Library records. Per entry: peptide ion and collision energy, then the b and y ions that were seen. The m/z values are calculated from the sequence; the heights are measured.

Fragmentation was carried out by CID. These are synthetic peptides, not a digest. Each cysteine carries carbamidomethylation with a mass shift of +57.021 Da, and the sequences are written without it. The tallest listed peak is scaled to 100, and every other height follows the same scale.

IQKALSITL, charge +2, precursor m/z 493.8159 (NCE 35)
#1 peak(233.150, 80) y_2+
#2 peak(242.150, 45) b_2+
#3 peak(321.203, 1) b_6++
#4 peak(346.234, 9) y_3+
#5 peak(370.245, 8) b_3+
#6 peak(373.245, 1) y_7++
#7 peak(377.745, 5) b_7++
#8 peak(428.269, 92) b_8++
#9 peak(433.266, 36) y_4+
#10 peak(437.274, 21) y_8++
#11 peak(441.282, 6) b_4+
#12 peak(546.350, 6) y_5+
#13 peak(554.366, 77) b_5+
#14 peak(617.387, 10) y_6+
#15 peak(641.398, 16) b_6+
#16 peak(745.482, 100) y_7+
#17 peak(754.482, 70) b_7+
#18 peak(855.530, 17) b_8+
#19 peak(873.540, 12) y_8+

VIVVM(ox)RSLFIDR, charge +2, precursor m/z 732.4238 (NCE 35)
#1 peak(213.160, 2) b_2+
#2 peak(290.146, 4) y_2+
#3 peak(312.228, 5) b_3+
#4 peak(375.711, 3) y_6++
#5 peak(401.236, 2) b_7++
#6 peak(403.230, 5) y_3+
#7 peak(411.297, 3) b_4+
#8 peak(453.761, 4) y_7++
#9 peak(527.279, 2) y_8++
#10 peak(531.312, 3) b_9++
#11 peak(550.298, 10) y_4+
#12 peak(558.332, 9) b_5+
#13 peak(576.813, 7) y_9++
#14 peak(626.348, 7) y_10++
#15 peak(645.368, 7) b_11++
#16 peak(663.382, 9) y_5+
#17 peak(682.890, 13) y_11++
#18 peak(714.433, 100) b_6+
#19 peak(750.414, 14) y_6+
#20 peak(801.465, 3) b_7+
#21 peak(906.516, 3) y_7+
#22 peak(914.549, 7) b_8+
#23 peak(1053.551, 1) y_8+
#24 peak(1061.618, 10) b_9+
#25 peak(1152.619, 1) y_9+
#26 peak(1174.702, 8) b_10+
#27 peak(1251.688, 1) y_10+
#28 peak(1289.729, 60) b_11+

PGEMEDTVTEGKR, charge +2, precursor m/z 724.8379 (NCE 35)
#1 peak(284.124, 36) b_3+
#2 peak(303.214, 4) y_2+
#3 peak(345.201, 3) y_6++
#4 peak(360.235, 26) y_3+
#5 peak(395.725, 15) y_7++
#6 peak(415.165, 25) b_4+
#7 peak(453.238, 6) y_8++
#8 peak(489.278, 20) y_4+
#9 peak(517.759, 11) y_9++
#10 peak(544.207, 39) b_5+
#11 peak(583.280, 20) y_10++
#12 peak(590.326, 57) y_5+
#13 peak(647.801, 19) y_11++
#14 peak(659.234, 90) b_6+
#15 peak(676.312, 56) y_12++
#16 peak(689.394, 59) y_6+
#17 peak(760.282, 4) b_7+
#18 peak(790.442, 100) y_7+
#19 peak(859.350, 6) b_8+
#20 peak(905.469, 95) y_8+
#21 peak(960.398, 10) b_9+
#22 peak(1034.511, 57) y_9+
#23 peak(1089.440, 10) b_10+
#24 peak(1146.462, 6) b_11+
#25 peak(1165.552, 32) y_10+
#26 peak(1274.557, 22) b_12+
#27 peak(1294.594, 7) y_11+
#28 peak(1351.616, 7) y_12+

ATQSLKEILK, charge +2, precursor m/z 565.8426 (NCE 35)
#1 peak(173.092, 6) b_2+
#2 peak(260.197, 22) y_2+
#3 peak(301.151, 5) b_3+
#4 peak(315.184, 1) b_6++
#5 peak(372.255, 5) y_6++
#6 peak(373.281, 34) y_3+
#7 peak(379.706, 1) b_7++
#8 peak(388.183, 8) b_4+
#9 peak(436.248, 3) b_8++
#10 peak(479.800, 79) y_8++
#11 peak(492.790, 7) b_9++
#12 peak(501.267, 13) b_5+
#13 peak(502.324, 35) y_4+
#14 peak(530.324, 83) y_9++
#15 peak(629.362, 8) b_6+
#16 peak(630.419, 55) y_5+
#17 peak(743.503, 29) y_6+
#18 peak(758.404, 34) b_7+
#19 peak(830.535, 100) y_7+
#20 peak(871.488, 44) b_8+
#21 peak(958.593, 31) y_8+
#22 peak(984.572, 70) b_9+
#23 peak(1059.641, 1) y_9+

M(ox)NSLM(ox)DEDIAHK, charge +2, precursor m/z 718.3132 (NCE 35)
#1 peak(262.086, 40) b_2+
#2 peak(284.172, 27) y_2+
#3 peak(349.118, 22) b_3+
#4 peak(355.209, 53) y_3+
#5 peak(414.198, 2) y_7++
#6 peak(462.202, 14) b_4+
#7 peak(468.293, 74) y_4+
#8 peak(487.716, 8) y_8++
#9 peak(544.258, 13) y_9++
#10 peak(583.320, 45) y_5+
#11 peak(587.774, 50) y_10++
#12 peak(609.237, 19) b_5+
#13 peak(645.260, 92) b_11++
#14 peak(712.362, 26) y_6+
#15 peak(724.264, 3) b_6+
#16 peak(827.389, 73) y_7+
#17 peak(853.307, 8) b_7+
#18 peak(968.334, 56) b_8+
#19 peak(974.425, 100) y_8+
#20 peak(1081.418, 28) b_9+
#21 peak(1087.509, 70) y_9+
#22 peak(1152.455, 20) b_10+
#23 peak(1174.541, 64) y_10+
#24 peak(1288.584, 7) y_11+
#25 peak(1289.514, 26) b_11+

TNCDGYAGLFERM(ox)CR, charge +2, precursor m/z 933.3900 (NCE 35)
#1 peak(335.150, 2) y_2+
#2 peak(376.129, 1) b_3+
#3 peak(482.185, 4) y_3+
#4 peak(491.155, 1) b_4+
#5 peak(514.244, 2) y_7++
#6 peak(542.755, 1) y_8++
#7 peak(548.177, 1) b_5+
#8 peak(578.273, 2) y_9++
#9 peak(638.286, 8) y_4+
#10 peak(659.805, 1) y_10++
#11 peak(688.316, 100) y_11++
#12 peak(711.240, 1) b_6+
#13 peak(745.829, 4) y_12++
#14 peak(766.319, 1) b_13++
#15 peak(767.329, 1) y_5+
#16 peak(782.277, 3) b_7+
#17 peak(825.845, 3) y_13++
#18 peak(839.299, 1) b_8+
#19 peak(882.866, 2) y_14++
#20 peak(914.397, 1) y_6+
#21 peak(952.383, 2) b_9+
#22 peak(1027.481, 1) y_7+
#23 peak(1084.503, 1) y_8+
#24 peak(1099.451, 1) b_10+
#25 peak(1155.540, 1) y_9+
#26 peak(1228.494, 4) b_11+
#27 peak(1375.625, 1) y_11+
#28 peak(1384.595, 3) b_12+
#29 peak(1490.651, 1) y_12+
#30 peak(1531.630, 1) b_13+
#31 peak(1691.661, 1) b_14+